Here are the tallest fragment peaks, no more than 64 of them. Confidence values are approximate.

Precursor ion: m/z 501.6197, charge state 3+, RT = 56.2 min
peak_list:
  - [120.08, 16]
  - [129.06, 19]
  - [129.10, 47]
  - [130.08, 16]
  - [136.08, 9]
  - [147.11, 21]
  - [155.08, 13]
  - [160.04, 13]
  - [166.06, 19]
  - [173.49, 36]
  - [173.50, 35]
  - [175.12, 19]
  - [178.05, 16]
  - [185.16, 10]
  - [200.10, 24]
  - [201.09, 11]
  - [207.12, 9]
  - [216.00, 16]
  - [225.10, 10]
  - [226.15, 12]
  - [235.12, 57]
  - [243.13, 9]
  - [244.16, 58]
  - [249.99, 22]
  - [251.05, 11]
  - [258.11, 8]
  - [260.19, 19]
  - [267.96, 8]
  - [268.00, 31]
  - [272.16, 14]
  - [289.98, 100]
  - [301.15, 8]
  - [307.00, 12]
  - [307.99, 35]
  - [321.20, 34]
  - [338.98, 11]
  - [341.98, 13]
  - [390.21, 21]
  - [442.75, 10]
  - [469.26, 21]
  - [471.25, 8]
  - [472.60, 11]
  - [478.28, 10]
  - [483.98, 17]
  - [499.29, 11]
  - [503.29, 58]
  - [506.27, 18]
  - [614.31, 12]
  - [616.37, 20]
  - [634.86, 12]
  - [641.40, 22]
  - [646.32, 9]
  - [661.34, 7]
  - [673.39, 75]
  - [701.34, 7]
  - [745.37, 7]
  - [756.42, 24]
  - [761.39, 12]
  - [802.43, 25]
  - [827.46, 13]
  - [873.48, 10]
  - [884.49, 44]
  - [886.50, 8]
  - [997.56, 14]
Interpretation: PHSALLGADARPGLK
P(correct): 99%
Mods: none
Monoisotopic mass: 1501.8365 Da
Mass error: +0.5 ppm
Matched intensity: 31%
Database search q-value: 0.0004
Protein: LEM domain-containing protein 2 (Lemd2, Q6DVA0)
Location: 180-194
Taxon: Mus musculus
Fragment assignments: b2 at 235.12; y1-H2O at 129.10; y9 at 884.49; y6++ at 321.20; y7 at 756.42; y6 at 641.40; y14+++ at 469.26; y1 at 147.11; y2 at 260.19; b5 at 506.27; y1-NH3 at 130.08; internal-SAL at 272.16; y10 at 997.56; y8 at 827.46; y13++ at 634.86; y10++ at 499.29; y9++ at 442.75; a2 at 207.12; internal-ADA at 258.11

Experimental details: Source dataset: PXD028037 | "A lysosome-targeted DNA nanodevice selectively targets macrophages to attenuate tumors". The sample material stems from Mus musculus. Digestion was done with trypsin. The measurements used Orbitrap Fusion Lumos as the mass spectrometer and HCD for fragmentation.